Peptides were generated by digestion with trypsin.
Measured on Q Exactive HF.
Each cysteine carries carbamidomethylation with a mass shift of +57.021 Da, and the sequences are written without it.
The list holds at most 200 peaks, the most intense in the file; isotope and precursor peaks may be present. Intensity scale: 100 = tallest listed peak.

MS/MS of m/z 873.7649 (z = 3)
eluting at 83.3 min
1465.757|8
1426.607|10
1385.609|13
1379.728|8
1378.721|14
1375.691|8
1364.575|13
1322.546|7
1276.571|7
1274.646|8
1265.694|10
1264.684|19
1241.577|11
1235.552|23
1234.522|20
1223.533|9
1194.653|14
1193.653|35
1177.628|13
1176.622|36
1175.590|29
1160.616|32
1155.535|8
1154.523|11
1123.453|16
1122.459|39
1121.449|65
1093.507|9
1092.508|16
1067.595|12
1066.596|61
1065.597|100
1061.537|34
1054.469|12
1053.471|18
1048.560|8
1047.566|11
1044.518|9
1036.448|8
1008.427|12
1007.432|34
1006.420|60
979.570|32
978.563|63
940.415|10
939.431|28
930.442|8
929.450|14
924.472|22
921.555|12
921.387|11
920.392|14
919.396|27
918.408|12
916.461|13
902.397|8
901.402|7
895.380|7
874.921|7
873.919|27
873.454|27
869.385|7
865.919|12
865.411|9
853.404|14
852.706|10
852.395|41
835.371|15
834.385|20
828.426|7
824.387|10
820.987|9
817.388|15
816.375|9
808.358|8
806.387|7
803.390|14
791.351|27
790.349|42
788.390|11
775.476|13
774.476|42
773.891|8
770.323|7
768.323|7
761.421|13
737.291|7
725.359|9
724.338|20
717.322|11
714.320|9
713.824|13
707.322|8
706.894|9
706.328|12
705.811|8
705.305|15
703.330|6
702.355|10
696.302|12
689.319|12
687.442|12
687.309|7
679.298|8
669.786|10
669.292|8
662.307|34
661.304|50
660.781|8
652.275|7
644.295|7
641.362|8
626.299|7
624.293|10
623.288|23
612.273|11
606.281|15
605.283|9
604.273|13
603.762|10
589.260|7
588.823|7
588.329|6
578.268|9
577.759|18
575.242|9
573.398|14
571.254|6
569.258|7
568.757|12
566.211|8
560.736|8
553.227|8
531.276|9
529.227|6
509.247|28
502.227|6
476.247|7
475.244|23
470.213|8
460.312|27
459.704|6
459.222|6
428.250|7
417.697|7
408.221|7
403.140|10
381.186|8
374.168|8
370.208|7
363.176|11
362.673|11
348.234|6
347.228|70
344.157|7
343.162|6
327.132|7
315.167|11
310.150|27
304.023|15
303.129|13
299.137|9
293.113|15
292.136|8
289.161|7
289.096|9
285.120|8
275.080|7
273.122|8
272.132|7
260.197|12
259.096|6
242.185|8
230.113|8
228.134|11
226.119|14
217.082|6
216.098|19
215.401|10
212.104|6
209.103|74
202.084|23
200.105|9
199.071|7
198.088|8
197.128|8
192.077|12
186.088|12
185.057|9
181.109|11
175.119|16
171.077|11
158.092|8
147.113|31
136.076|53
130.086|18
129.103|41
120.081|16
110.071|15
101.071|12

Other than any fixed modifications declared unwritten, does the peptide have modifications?
Modifications to report: none.

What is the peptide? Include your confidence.
AHTAQNTQSNTSNAQSGFSNLLSIK
Certainty: 99%

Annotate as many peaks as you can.
147.113: y1+ | 260.197: y2+ | 347.228: y3+ | 460.312: y4+ | 573.398: y5+ | 687.442: y6+ | 774.476: y7+ | 978.563: y9+ | 1065.597: y10+ | 1193.653: y11+ | 1264.684: y12+ | 1378.721: y13+ | 1465.757: y14+ | 209.103: b2+ | 310.150: b3+ | 381.186: b4+ | 509.247: b5+ | 623.288: b6+ | 724.338: b7+ | 362.673: b7++ | 852.395: b8+ | 939.431: b9+ | 470.213: b9++ | 1053.471: b10+ | 1154.523: b11+ | 577.759: b11++ | 713.824: b14++ | 129.103: y1-H2O+ | 130.086: y1-NH3+ | 1176.622: y11-NH3+ | 588.329: y11-H2O++ | 588.823: y11-NH3++ | 292.136: b3-H2O+ | 363.176: b4-H2O+ | 706.328: b7-H2O+ | 834.385: b8-H2O+ | 835.371: b8-NH3+ | 417.697: b8-H2O++ | 1036.448: b10-NH3+ | 568.757: b11-H2O++ | 1223.533: b12-H2O+ | 612.273: b12-H2O++ | 669.292: b13-H2O++ | 669.786: b13-NH3++ | 705.305: b14-NH3++ | 181.109: a2+ | 158.092: internal NA-CO | 186.088: internal NA | 198.088: internal NT-H2O | 200.105: internal AQ | 202.084: internal SN | 212.104: internal TQ-H2O | 216.098: internal NT | 228.134: internal NL | 230.113: internal TQ | 273.122: internal SNA | 285.120: internal SNT-H2O | 303.129: internal SNT | 315.167: internal SNL | 344.157: internal QNT | 374.168: internal TSNA | 101.071: Q immonium | 110.071: H immonium | 120.081: F immonium | 348.234: y3+ isotope | 569.258: b11-H2O++ isotope | 624.293: b6+ isotope | 705.811: b14-NH3++ isotope | 714.320: b14++ isotope | 775.476: y7+ isotope | 853.404: b8+ isotope | 979.570: y9+ isotope | 1054.469: b10+ isotope | 1066.596: y10+ isotope | 1067.595: y10+ 2nd isotope | 1155.535: b11+ isotope | 1177.628: y11-NH3+ isotope | 1194.653: y11+ isotope | 1265.694: y12+ isotope | 1379.728: y13+ isotope
Probably co-isolated: IKDAVNCQYYEIDSEEGEWNR/3 at m/z 873.39, with 175.119: y1+ | 242.185: b2+ | 289.161: y2+ | 428.250: b4+ | 475.244: y3+ | 641.362: b6+ | 661.304: y5+ | 790.349: y6+ | 919.396: y7+ | 929.450: b8+ | 1006.420: y8+ | 1092.508: b9+ | 1121.449: y9+